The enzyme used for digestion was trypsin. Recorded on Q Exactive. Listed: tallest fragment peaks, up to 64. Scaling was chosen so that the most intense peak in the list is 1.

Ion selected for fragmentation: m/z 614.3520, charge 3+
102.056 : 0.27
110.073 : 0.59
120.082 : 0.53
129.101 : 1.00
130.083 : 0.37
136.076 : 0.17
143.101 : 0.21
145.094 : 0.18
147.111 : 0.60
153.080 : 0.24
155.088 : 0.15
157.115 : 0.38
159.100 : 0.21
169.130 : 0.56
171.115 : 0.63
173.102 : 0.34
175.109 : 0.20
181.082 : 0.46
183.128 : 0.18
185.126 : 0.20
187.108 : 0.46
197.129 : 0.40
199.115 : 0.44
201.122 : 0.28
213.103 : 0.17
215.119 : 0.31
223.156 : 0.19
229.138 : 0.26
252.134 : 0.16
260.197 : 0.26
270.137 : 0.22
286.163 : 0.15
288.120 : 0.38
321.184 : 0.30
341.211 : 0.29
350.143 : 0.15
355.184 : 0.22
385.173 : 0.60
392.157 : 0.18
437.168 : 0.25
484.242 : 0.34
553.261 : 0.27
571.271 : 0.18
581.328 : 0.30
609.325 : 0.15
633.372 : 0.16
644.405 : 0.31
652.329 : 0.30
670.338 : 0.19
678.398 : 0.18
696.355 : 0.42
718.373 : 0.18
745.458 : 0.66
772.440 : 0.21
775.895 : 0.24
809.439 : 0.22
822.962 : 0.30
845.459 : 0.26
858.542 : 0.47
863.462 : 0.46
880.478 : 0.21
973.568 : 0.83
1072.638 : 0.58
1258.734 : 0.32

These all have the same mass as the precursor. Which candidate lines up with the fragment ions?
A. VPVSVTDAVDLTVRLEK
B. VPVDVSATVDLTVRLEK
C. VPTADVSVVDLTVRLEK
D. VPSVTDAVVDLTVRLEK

C fits best. b and y ions that find a matching peak: 8 for A, 8 for B, 12 for C and 9 for D.

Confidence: 0.99
Annotated peaks: 129.101 -> y1-H2O, 973.568 -> y8, 745.458 -> y6, 385.173 -> internal PTAD, 147.111 -> y1, 1072.638 -> y9, 858.542 -> y7, 197.129 -> b2, 288.120 -> internal TAD, 484.242 -> b5, 1258.734 -> y11, 644.405 -> y5, 581.328 -> y16^3, 652.329 -> b7-H2O, 822.962 -> y15^2, 102.056 -> imm. E, 772.440 -> y14^2, 670.338 -> b7, 571.271 -> internal PTADVS